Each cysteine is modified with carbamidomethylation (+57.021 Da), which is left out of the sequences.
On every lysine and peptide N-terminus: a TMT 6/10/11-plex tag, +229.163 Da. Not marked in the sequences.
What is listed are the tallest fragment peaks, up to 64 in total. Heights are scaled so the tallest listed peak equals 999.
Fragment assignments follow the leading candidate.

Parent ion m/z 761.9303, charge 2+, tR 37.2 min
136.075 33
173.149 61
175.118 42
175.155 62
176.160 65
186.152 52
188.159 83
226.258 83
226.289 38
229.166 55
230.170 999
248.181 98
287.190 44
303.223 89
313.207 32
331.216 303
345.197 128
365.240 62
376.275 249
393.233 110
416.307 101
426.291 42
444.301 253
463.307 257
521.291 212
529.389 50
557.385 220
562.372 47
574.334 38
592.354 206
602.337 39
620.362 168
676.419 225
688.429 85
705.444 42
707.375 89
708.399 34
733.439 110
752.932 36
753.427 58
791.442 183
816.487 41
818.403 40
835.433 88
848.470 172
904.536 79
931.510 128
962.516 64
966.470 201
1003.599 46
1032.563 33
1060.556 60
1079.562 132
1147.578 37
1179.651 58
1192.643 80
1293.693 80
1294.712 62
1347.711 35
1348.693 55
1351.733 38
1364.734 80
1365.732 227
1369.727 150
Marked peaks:
y1 +K	376.28
y2 +S	463.31
y3 +E	592.35
y4 +D	707.38
y5 +Q	835.43
y6 +M	966.47
y7 +I	1079.56
y8 +I	1192.64
b1 +T	331.22
b2 +I	444.30
b3 +I	557.39
b4 +M	688.43
b5 +Q	816.49
b6 +D	931.51
b7 +E	1060.56
b8 +S	1147.58
y3-H2O	574.33
y5-NH3	818.40
b2-H2O	426.29
a1	303.22
a2	416.31
a3	529.39
a7	1032.56
p-H2O++	752.93
p-NH3++	753.43
tag ion	230.17
Candidate: TIIMQDESK (secure, 99%)
PTMs: only the fixed ones; Elemental formula: C60[13C]8H117N13[15N]2O21S; Calculated monoisotopic mass: 1521.8478 Da; Cleavages seen: 8 of 8; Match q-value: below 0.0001; Order not shown by the fragments: none

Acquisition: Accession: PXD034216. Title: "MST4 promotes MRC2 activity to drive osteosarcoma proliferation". Sample: Homo sapiens. Experimental condition: strain: SaOS-2; material: osteosarcoma cells; tmt mix: MST4 overexpression and empty vector control, three replicates each. Digestion was done with trypsin. Acquired on Orbitrap Fusion with HCD.